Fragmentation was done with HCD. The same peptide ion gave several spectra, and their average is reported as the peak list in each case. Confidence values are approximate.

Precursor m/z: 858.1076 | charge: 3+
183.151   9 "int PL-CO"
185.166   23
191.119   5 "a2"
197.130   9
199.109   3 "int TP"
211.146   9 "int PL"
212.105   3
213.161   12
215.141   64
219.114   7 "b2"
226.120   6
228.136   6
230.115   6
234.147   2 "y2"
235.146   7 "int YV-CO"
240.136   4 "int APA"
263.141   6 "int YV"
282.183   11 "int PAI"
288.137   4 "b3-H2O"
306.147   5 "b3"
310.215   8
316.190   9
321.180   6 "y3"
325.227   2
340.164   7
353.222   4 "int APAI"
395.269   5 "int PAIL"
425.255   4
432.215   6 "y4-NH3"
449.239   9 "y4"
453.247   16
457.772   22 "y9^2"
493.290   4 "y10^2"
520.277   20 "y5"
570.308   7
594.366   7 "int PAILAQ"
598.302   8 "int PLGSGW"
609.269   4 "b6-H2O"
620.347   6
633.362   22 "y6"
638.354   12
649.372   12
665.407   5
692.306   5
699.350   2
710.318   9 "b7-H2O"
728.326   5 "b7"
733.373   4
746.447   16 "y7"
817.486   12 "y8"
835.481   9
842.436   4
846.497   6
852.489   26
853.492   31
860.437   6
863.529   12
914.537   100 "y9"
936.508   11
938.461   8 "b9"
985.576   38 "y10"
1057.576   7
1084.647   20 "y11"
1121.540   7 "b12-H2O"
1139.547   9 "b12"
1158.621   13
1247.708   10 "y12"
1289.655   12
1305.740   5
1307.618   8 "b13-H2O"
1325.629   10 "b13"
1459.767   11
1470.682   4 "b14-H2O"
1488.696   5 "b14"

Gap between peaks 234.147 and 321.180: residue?
The residue matching the gap of 87.033 is serine (S), residue mass 87.032.

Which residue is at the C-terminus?
That is lysine (K).

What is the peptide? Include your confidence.
FASYGTTPLGSGWYVAPAILAQSSK - high

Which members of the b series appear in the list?
b2, b3, b7, b9, b12, b13 and b14.

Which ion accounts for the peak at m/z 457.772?
The identity of the m/z 457.772 peak is y9^2: the last 9 residues (PAILAQSSK), charge 2+.

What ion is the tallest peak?
For m/z 914.537, the assignment is y9: the last 9 residues (PAILAQSSK), charge 1+.